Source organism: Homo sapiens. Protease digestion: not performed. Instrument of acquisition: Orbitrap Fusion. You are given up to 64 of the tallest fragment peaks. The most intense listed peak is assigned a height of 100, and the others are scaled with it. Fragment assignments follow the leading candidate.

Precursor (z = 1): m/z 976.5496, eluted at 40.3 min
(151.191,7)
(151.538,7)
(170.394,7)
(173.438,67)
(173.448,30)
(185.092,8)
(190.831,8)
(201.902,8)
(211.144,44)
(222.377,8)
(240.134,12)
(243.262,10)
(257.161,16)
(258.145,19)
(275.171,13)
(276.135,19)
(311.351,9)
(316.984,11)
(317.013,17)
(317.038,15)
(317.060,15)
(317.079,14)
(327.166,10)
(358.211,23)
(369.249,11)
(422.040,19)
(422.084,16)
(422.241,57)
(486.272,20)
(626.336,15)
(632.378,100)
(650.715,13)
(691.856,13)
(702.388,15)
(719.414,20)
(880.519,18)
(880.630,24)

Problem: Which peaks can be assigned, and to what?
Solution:
y2 +QK	275.17
y3 +F	422.24
y5 +PL	632.38
y6 +S	719.41
b3 +GTV	258.15
b7	702.39
y2-H2O	257.16
b4-H2O	327.17
internal PLF	358.21
internal PLFQ	486.27

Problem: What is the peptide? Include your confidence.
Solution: GTVSPLFQK [firm, 98%]

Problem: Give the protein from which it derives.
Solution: Methionine--tRNA ligase, cytoplasmic (MARS1, P56192), residues 796 to 804.

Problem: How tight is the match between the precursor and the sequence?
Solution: Using the theoretical m/z of 976.5462, one obtains an error of +3.5 ppm.

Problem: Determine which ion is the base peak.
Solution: m/z 632.378 is labelled y5, which refers to the last 5 residues (PLFQK), charge 1+.